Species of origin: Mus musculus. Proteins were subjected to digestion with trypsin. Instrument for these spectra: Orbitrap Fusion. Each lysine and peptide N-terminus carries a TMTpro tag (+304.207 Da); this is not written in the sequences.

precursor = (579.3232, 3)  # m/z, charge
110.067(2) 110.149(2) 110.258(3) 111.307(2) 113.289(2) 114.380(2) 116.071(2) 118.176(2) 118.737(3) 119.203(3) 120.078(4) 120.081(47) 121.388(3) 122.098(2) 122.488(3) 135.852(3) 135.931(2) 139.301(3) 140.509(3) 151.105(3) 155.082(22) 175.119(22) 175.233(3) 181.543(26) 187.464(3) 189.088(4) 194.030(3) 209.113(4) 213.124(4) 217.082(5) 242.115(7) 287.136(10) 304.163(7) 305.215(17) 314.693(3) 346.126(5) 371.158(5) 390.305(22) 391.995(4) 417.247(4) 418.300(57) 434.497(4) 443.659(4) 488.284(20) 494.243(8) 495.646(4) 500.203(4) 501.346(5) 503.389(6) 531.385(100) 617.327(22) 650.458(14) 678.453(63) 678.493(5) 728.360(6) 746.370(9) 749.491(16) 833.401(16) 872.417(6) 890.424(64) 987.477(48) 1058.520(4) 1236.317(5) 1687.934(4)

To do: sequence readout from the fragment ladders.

A neutral mass of 1734.948 Da follows from the precursor at m/z 579.3232 with charge 3+.

The y ladder begins at 19.018 (water plus a proton) and is read from the C-terminus:
y1 175.119: +156.101 = R
y2 304.163: +129.044 = E
y3 417.247: +113.084 = L/I
y4 488.284: +71.037 = A
y5 617.327: +129.043 = E
y6 746.370: +129.043 = E
y7 833.401: +87.031 = S
y8 890.424: +57.023 = G
y9 987.477: +97.053 = P
y10 1058.520: +71.043 = A
Gap from the last y ion to MH+: 677.44 = an unread stretch

b ladder (N-terminus first), start = proton (1.007):
b1 418.300: +417.293 = L/I with the terminal +304.21
b2 531.385: +113.085 = L/I
b3 678.453: +147.068 = F
b4 749.491: +71.038 = A

The matching peptide is ILFAPGSEEAIER; 1734.948 Da is its calculated mass. The mass differences alone cannot distinguish L from I.

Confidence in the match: 99%
Labelled peaks: Imm-F 120.081; int(PG) 155.082; y1 175.119; int(SE-CO) 189.088; int(SE) 217.082; int(PGS) 242.115; y2-NH3 287.136; y2 304.163; tag ion 305.215; int(SEE) 346.126; int(PGSE) 371.158; a1 390.305; y3 417.247; b1 418.300; y4 488.284; y9++ 494.243; int(PGSEE) 500.203; a2 503.389; b2 531.385; y5 617.327; a3 650.458; b3 678.453; y6-H2O 728.360; y6 746.370; b4 749.491; y7 833.401; y8-H2O 872.417; y8 890.424; y9 987.477; y10 1058.520